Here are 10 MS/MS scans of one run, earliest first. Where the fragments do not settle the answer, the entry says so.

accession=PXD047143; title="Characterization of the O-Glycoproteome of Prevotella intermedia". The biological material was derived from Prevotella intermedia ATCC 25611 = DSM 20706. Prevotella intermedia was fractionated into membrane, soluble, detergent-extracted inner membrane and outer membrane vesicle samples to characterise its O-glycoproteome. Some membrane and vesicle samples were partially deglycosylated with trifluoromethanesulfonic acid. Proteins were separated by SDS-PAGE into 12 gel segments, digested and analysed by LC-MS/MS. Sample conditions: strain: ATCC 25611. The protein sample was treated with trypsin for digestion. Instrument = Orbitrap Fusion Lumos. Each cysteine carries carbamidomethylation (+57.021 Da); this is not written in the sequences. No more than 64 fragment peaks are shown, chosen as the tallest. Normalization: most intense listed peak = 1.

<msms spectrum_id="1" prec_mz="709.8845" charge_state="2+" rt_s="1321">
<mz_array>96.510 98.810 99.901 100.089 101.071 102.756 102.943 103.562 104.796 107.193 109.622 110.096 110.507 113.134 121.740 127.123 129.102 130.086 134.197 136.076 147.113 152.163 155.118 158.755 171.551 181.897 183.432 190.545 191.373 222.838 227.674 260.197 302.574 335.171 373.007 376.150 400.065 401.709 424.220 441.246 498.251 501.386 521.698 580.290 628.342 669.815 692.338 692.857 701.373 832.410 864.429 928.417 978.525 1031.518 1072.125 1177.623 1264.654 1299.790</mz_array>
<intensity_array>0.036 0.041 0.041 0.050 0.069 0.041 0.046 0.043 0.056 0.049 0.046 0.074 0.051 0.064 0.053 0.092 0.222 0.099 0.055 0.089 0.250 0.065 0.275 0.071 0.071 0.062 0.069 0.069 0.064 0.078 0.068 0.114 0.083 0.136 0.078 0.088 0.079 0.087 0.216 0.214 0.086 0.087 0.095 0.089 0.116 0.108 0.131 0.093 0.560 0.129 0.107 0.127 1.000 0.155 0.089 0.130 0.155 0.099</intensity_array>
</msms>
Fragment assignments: 147.113: y1; 260.197: y2; 978.525: y8; 1177.623: y10; 1264.654: y11; 155.118: b1; 441.246: b4; 401.709: b7^2; 1031.518: b9; 580.290: b10^2; 129.102: y1-18; 130.086: y1-17; 424.220: b4-17; 127.123: a1; 101.071: imm Q; 136.076: imm Y
Assignment: (+26)-KSAQPYTTQQIK (very likely)
Modifications: an acetaldehyde adduct on the N-terminus

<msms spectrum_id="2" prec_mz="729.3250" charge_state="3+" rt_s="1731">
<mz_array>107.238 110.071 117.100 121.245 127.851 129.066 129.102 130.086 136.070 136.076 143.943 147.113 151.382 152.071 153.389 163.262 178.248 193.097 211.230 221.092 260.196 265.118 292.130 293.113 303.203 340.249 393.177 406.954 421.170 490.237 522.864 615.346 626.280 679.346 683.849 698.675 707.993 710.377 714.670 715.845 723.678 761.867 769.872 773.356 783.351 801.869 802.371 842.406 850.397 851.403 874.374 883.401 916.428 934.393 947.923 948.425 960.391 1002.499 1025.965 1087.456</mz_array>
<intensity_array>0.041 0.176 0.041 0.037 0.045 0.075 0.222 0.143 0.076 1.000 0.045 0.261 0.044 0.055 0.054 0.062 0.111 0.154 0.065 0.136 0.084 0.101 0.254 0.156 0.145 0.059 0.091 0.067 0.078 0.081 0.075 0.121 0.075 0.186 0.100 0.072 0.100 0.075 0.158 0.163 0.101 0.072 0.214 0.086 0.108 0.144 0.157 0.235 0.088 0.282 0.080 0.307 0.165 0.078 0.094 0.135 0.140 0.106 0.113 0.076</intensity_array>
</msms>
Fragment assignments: 147.113: y1; 303.203: y3; 842.406: y8; 490.237: y9^2; 715.845: y13^2; 773.356: y14^2; 801.869: y15^2; 883.401: y16^2; 947.923: y17^2; 129.066: b2; 292.130: b3; 421.170: b4; 129.102: y1-18; 130.086: y1-17; 393.177: a4; 193.097: GY-28 internal; 221.092: GY internal; 265.118: YE-28 internal; 293.113: YE internal; 110.071: imm H; 136.076: imm Y; 802.371: y15^2 isotope; 948.425: y17^2 isotope
Assignment: AGYEYGDHNLSHFTM(diox)GAGVK (very likely)
Modifications: dioxidation on M15

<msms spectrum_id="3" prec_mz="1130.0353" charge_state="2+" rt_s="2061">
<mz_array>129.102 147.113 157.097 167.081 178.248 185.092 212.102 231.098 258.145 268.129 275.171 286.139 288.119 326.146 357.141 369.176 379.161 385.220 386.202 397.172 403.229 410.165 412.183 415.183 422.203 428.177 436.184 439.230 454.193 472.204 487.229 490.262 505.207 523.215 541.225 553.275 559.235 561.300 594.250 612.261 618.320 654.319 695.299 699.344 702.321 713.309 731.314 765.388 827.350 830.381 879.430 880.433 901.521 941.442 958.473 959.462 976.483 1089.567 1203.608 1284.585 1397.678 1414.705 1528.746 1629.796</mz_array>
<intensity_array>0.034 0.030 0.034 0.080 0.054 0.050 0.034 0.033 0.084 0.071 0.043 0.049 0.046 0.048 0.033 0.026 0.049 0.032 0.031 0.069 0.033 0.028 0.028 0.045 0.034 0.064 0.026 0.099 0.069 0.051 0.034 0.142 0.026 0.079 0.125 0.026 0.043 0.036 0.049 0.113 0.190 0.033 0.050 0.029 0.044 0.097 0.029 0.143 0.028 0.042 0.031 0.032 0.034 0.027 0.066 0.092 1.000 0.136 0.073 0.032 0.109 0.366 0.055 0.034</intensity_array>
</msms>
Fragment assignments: 147.113: y1; 275.171: y2; 403.229: y3; 490.262: y4; 561.300: y5; 618.320: y6; 765.388: y7; 879.430: y8; 976.483: y9; 1089.567: y10; 1203.608: y11; 1414.705: y13; 1528.746: y14; 1629.796: y15; 185.092: b2; 286.139: b3; 415.183: b4; 472.204: b5; 559.235: b6; 731.314: b8; 129.102: y1-18; 385.220: y3-18; 386.202: y3-17; 958.473: y9-18; 959.462: y9-17; 1397.678: y13-17; 699.344: y13-17^2; 167.081: b2-18; 268.129: b3-18; 397.172: b4-18; 454.193: b5-18; 541.225: b6-18; 612.261: b7-18; 713.309: b8-18; 827.350: b9-18; 157.097: a2; 258.145: a3; 212.102: NP internal; 231.098: TE internal; 288.119: TEG internal; 326.146: NPN internal; 439.230: PNNL internal; 487.229: PNFGA internal; 880.433: y8 isotope
Assignment: (ac)-AATEGSATNPNNLPNFGASQQK (very likely)
Modifications: acetylation on the N-terminus

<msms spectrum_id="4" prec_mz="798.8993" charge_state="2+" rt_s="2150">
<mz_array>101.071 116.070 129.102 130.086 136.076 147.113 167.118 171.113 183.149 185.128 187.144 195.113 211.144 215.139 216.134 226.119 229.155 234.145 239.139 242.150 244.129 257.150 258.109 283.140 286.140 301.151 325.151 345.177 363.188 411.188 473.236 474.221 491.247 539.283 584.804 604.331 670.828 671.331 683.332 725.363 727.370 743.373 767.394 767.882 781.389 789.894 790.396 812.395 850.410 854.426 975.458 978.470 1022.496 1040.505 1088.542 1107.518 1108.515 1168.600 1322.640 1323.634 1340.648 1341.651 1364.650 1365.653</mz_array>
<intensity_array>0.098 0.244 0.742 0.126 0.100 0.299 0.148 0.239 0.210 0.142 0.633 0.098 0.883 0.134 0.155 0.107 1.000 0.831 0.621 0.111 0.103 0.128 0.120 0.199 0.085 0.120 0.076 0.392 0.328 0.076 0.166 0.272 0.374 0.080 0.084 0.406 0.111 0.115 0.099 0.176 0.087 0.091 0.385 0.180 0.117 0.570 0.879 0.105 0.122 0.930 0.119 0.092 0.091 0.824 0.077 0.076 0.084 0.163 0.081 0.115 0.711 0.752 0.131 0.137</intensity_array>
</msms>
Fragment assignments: 147.113: y1; 234.145: y2; 363.188: y3; 491.247: y4; 604.331: y5; 767.394: y6; 854.426: y7; 1040.505: y8; 1168.600: y9; 584.804: y9^2; 1340.648: y11; 670.828: y11^2; 727.370: y12^2; 257.150: b2; 743.373: b6; 129.102: y1-18; 130.086: y1-17; 216.134: y2-18; 345.177: y3-18; 473.236: y4-18; 474.221: y4-17; 1022.496: y8-18; 1322.640: y11-18; 1323.634: y11-17; 239.139: b2-18; 411.188: b4-18; 539.283: b5-18; 725.363: b6-18; 812.395: b7-18; 975.458: b8-18; 1088.542: b9-18; 116.070: a1; 229.155: a2; 789.894: parent-18^2; 171.113: IG internal; 242.150: LQ internal; 244.129: DK internal; 258.109: QE internal; 286.140: IGD internal; 301.151: GDK internal; 101.071: imm Q; 136.076: imm Y; 671.331: y11^2 isotope; 790.396: parent-18^2 isotope; 1341.651: y11 isotope
Assignment: (ac)-TIGDKWSYLQESK (very likely)
Modifications: acetylation on the N-terminus

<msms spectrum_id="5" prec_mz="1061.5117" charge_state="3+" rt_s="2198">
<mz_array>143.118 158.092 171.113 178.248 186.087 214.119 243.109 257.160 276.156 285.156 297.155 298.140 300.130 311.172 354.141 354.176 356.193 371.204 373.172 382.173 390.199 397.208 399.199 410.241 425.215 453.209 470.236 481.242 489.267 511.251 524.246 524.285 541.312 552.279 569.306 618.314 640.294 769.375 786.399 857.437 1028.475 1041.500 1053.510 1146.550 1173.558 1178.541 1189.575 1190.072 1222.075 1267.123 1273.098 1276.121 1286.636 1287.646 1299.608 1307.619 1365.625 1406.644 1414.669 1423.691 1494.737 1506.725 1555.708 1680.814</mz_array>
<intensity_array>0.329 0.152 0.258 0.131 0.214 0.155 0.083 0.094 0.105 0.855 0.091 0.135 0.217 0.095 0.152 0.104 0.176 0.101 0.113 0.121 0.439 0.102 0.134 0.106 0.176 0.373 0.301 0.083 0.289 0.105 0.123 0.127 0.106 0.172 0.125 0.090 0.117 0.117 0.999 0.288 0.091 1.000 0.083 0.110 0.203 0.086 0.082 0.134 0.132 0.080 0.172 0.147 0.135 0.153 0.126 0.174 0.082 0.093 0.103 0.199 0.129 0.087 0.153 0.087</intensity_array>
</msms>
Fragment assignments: 276.156: y2; 390.199: y3; 489.267: y4; 618.314: y5; 786.399: y7; 857.437: y8; 1173.558: y10; 1286.636: y11; 1423.691: y12; 1494.737: y13; 1028.475: y18^2; 1307.619: y24^2; 1506.725: y29^2; 171.113: b2; 285.156: b3; 356.193: b4; 470.236: b6; 569.306: b7; 373.172: y3-17; 769.375: y7-17; 1041.500: y9-18; 453.209: b6-17; 552.279: b7-17; 1053.510: b22-18^2; 1190.072: b24-18^2; 143.118: a2; 257.160: a3; 541.312: a7; 158.092: NA-28 internal; 186.087: NA internal; 214.119: VN internal; 243.109: QN internal; 298.140: PAE internal; 300.130: NAGG internal; 397.208: PAEV internal; 511.251: PAEVN internal; 640.294: PAEVNE internal; 1287.646: y11 isotope
Assignment: AVNAGGVATSGLEM(ox)TQNAAHLNW(ox)APAEVNEK (likely)

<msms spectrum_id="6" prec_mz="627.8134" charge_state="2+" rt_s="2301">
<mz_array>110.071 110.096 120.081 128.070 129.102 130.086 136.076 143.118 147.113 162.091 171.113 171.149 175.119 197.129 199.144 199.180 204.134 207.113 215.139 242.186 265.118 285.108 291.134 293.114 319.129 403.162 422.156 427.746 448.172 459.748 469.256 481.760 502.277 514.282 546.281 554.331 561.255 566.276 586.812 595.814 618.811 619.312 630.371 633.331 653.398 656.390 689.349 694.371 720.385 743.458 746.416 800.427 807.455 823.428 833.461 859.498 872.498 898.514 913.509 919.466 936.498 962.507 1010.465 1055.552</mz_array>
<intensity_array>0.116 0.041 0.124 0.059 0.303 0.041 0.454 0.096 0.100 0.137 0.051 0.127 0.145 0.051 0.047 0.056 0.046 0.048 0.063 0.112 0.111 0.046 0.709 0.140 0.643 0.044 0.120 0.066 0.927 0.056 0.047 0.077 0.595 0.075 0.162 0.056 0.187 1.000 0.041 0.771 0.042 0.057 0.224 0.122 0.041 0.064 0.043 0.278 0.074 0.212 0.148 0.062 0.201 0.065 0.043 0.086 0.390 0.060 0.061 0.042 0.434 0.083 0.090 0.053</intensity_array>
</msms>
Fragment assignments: -
Assignment: not identified

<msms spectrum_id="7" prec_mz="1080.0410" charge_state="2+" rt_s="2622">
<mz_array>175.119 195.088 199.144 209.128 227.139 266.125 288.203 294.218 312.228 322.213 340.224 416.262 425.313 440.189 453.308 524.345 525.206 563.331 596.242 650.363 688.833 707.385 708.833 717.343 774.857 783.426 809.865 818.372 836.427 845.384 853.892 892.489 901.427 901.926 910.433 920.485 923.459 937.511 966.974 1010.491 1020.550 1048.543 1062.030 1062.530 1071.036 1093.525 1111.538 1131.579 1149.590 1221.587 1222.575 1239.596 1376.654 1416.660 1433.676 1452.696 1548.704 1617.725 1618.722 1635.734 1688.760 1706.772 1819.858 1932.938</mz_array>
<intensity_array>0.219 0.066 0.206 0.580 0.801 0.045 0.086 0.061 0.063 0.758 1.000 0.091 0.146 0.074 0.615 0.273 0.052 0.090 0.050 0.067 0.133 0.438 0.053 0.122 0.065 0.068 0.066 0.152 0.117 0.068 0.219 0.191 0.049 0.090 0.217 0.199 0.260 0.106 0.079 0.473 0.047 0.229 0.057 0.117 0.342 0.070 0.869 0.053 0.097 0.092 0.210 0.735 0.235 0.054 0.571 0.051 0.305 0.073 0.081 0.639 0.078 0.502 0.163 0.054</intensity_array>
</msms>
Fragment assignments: 175.119: y1; 288.203: y2; 416.262: y3; 563.331: y4; 650.363: y5; 707.385: y6; 836.427: y7; 923.459: y8; 1010.491: y9; 1111.538: y10; 1239.596: y11; 1376.654: y12; 688.833: y12^2; 1433.676: y13; 717.343: y13^2; 1548.704: y14; 774.857: y14^2; 1635.734: y15; 818.372: y15^2; 1706.772: y16; 853.892: y16^2; 1819.858: y17; 910.433: y17^2; 1932.938: y18; 966.974: y18^2; 227.139: b2; 340.224: b3; 453.308: b4; 524.345: b5; 783.426: b8; 920.485: b9; 1048.543: b10; 1149.590: b11; 1452.696: b14; 1093.525: y10-18; 1221.587: y11-18; 1222.575: y11-17; 1416.660: y13-17; 708.833: y13-17^2; 1617.725: y15-18; 1618.722: y15-17; 809.865: y15-17^2; 1688.760: y16-18; 845.384: y16-17^2; 901.427: y17-18^2; 901.926: y17-17^2; 209.128: b2-18; 322.213: b3-18; 1131.579: b11-18; 199.144: a2; 312.228: a3; 425.313: a4; 892.489: a9; 1020.550: a10; 1071.036: parent-18^2; 195.088: GH internal; 266.125: HQ internal
Assignment: (+26)-ISILASDGHQTSSEGSFQIR (very likely)
Modifications: an acetaldehyde adduct on the N-terminus

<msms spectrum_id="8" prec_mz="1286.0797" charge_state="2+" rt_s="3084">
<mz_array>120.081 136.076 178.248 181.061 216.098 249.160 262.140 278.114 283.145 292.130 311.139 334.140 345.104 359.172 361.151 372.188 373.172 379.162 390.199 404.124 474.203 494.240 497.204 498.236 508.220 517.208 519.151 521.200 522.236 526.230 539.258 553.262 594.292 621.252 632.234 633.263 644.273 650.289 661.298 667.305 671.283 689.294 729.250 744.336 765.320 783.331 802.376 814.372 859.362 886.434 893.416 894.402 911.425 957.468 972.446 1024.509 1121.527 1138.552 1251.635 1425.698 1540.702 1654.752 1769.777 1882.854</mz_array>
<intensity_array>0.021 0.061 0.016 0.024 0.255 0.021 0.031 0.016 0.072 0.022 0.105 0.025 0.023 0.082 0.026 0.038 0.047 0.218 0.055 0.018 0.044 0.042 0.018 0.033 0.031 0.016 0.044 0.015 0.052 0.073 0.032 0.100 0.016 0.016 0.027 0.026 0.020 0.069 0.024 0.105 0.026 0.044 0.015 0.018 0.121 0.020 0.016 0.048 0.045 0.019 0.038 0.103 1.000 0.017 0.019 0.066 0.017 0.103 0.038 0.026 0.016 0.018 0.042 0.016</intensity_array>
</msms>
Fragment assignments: -
Assignment: no peptide assigned

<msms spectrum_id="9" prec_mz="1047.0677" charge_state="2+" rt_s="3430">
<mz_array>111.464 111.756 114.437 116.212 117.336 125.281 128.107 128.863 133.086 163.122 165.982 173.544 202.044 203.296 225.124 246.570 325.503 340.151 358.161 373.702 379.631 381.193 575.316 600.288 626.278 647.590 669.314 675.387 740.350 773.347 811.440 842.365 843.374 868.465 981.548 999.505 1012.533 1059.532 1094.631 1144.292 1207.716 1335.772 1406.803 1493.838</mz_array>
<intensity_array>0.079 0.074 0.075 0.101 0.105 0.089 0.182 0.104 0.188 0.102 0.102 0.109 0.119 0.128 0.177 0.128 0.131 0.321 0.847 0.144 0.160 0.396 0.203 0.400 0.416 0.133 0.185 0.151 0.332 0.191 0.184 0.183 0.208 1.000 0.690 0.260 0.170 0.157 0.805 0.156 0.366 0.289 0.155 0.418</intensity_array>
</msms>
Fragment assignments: 575.316: y5; 811.440: y7; 868.465: y8; 981.548: y9; 1094.631: y10; 1207.716: y11; 1335.772: y12; 1406.803: y13; 1493.838: y14; 358.161: b3; 600.288: b5; 999.505: b9; 225.124: b2-18; 340.151: b3-18; 669.314: b6-18; 740.350: b7-18; 128.107: a1
Assignment: (ac)-ISDLESAQIIIGHVTEGLR (very likely)
Modifications: acetylation on the N-terminus

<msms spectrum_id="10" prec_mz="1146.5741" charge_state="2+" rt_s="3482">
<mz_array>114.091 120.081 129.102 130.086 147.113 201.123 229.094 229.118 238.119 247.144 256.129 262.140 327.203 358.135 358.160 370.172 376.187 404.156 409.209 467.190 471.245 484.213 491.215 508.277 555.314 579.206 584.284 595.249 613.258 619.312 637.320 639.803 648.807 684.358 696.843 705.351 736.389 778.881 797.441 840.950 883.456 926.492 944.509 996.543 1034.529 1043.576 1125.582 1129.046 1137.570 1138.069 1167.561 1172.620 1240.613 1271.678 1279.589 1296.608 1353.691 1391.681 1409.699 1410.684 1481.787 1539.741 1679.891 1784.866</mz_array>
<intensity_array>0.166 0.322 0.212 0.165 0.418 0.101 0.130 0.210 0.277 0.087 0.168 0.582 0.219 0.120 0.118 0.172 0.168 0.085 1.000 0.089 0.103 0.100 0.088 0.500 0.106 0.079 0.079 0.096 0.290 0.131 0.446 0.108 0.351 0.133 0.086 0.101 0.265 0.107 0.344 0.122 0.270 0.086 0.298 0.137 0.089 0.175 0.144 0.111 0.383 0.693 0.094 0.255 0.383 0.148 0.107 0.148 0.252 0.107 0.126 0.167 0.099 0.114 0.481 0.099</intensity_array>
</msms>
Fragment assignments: 147.113: y1; 262.140: y2; 409.209: y3; 508.277: y4; 637.320: y5; 736.389: y6; 883.456: y7; 996.543: y8; 1125.582: y9; 1240.613: y10; 1353.691: y11; 1481.787: y12; 1679.891: y14; 256.129: b2; 370.172: b3; 484.213: b4; 613.258: b5; 1167.561: b10; 584.284: b10^2; 1296.608: b11; 648.807: b11^2; 1409.699: b12; 705.351: b12^2; 778.881: b13^2; 1784.866: b15; 129.102: y1-18; 130.086: y1-17; 619.312: y5-18; 238.119: b2-18; 467.190: b4-17; 595.249: b5-18; 1034.529: b9-18; 1279.589: b11-17; 639.803: b11-18^2; 1391.681: b12-18; 696.843: b12-17^2; 1539.741: b13-17; 114.091: a1; 1137.570: parent-18^2; 1138.069: parent-17^2; 201.123: LD-28 internal; 229.094: NN internal; 229.118: LD internal; 247.144: FV internal; 327.203: PTK internal; 358.135: NNE internal; 358.160: LDE internal; 376.187: FVE internal; 471.245: LDEL internal; 491.215: EVFD internal; 555.314: PTKLD internal; 684.358: PTKLDE internal; 120.081: imm F
Assignment: (ac)-VNNNEPTKLDELFVEVFDK (likely)